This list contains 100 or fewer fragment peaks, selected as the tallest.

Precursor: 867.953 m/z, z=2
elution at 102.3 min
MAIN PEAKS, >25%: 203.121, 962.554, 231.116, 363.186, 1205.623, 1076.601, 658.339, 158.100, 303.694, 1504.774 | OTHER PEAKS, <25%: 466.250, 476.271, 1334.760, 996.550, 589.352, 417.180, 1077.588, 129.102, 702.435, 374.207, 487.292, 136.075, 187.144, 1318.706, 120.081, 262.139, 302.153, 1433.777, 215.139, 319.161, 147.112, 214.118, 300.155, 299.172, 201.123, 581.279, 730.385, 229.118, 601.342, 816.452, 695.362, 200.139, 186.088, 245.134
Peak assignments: 147.112 y1, 262.139 y2, 363.186 y3, 476.271 y4, 589.352 y5, 702.435 y6, 962.554 y8, 1076.601 y9, 1205.623 y10, 1318.706 y11, 1504.774 y13, 231.116 b2, 302.153 b3, 417.180 b4, 129.102 y1-H2O, 203.121 a2, 187.144 internal-IT-CO, 201.123 internal-DL-CO, 215.139 internal-IT, 229.118 internal-DL, 300.155 internal-ADL, 374.207 internal-PYL, 487.292 internal-PYLL, 136.075 Imm-Y
ID: MVADLENPYLLITDK, confident
Modified residues: none; Formula: C78H127N17O25S; Intensity explained: 68%; Bonds covered: 12 of 14; Protein's organism: Streptococcus mutans; Precursor neutral mass: 1733.891 Da; Residues whose order the peaks leave open: M1-V2, P8-Y9

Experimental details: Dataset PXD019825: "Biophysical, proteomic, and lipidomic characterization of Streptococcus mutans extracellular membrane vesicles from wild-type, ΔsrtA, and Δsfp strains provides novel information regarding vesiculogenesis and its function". Source species: Streptococcus mutans serotype C. The sample: material: cytoplasmic membrane; medium: Terleckyj defined medium; genotype: sfp deletion. Digestion protease: trypsin. What were the spectra measured on? Q Exactive HF.